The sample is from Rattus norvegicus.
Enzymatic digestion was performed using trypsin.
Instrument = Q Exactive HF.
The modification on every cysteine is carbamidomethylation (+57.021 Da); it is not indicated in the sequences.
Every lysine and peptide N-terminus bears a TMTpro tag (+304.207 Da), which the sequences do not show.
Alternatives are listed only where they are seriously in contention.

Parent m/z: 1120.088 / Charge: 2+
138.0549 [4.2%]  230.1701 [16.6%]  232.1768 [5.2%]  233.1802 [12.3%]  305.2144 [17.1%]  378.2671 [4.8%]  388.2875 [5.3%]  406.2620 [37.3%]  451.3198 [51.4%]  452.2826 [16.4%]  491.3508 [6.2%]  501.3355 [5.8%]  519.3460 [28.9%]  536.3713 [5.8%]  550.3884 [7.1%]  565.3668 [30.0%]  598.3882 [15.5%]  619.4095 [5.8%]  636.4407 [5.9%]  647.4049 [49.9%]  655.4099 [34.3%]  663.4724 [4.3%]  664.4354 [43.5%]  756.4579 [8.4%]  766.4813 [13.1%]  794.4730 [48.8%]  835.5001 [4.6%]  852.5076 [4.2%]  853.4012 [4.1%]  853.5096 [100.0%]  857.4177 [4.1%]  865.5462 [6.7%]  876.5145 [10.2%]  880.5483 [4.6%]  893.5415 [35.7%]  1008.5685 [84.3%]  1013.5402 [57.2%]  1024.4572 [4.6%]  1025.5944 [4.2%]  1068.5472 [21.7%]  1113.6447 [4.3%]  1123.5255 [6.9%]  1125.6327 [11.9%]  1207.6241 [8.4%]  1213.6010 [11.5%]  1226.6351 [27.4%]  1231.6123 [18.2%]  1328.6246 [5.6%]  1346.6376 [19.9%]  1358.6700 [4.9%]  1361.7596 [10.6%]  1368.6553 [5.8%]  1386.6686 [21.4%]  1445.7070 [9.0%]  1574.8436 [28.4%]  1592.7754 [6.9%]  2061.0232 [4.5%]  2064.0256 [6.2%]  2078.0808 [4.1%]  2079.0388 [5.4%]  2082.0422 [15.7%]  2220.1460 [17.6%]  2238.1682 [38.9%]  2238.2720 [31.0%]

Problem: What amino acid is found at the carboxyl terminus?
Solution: K, lysine.

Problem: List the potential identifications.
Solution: TIQFVDW(+31.99)CPTGFK (high, 90%)

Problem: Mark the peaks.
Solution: 305.2144 (intact tag), 378.2671 (a1), 406.2620 (b1), 451.3198 (y1), 491.3508 (a2), 501.3355 (b2-H2O), 519.3460 (b2), 598.3882 (y2), 619.4095 (a3), 647.4049 (b3), 655.4099 (y3), 756.4579 (y4), 766.4813 (a4), 794.4730 (b4), 835.5001 (y5-H2O), 853.5096 (y5), 865.5462 (a5), 876.5145 (b5-NH3), 893.5415 (b5), 1008.5685 (b6), 1013.5402 (y6), 1213.6010 (y7-H2O), 1226.6351 (b7), 1231.6123 (y7), 1328.6246 (y8-H2O), 1346.6376 (y8), 1358.6700 (a8), 1368.6553 (b8-H2O), 1386.6686 (b8), 1445.7070 (y9), 1592.7754 (y10)